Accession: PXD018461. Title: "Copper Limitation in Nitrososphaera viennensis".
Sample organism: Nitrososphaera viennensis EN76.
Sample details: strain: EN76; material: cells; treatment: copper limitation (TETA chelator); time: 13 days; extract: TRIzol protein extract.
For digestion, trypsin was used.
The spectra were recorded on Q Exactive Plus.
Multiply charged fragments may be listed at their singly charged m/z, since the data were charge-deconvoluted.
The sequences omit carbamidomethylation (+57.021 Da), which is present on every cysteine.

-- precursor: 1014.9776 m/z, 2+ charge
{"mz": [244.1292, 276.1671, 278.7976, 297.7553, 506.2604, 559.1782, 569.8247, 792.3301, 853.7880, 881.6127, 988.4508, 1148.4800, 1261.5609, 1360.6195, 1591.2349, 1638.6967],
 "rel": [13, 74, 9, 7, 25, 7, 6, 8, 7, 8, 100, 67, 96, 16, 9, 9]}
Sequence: YVKDYVLCPVCGSPDTR 0.99
Mods: only the fixed ones | Molecular formula: C88H137N23O28S2 | Calculated mass: 2027.9445 Da | Mass error: -1.9 ppm | Explained intensity: 86%
Peaks accounted for: 244.1292: int KD, 276.1671: y2, 506.2604: b4, 792.3301: y7, 988.4508: y9, 1148.4800: y10, 1261.5609: y11, 1360.6195: y12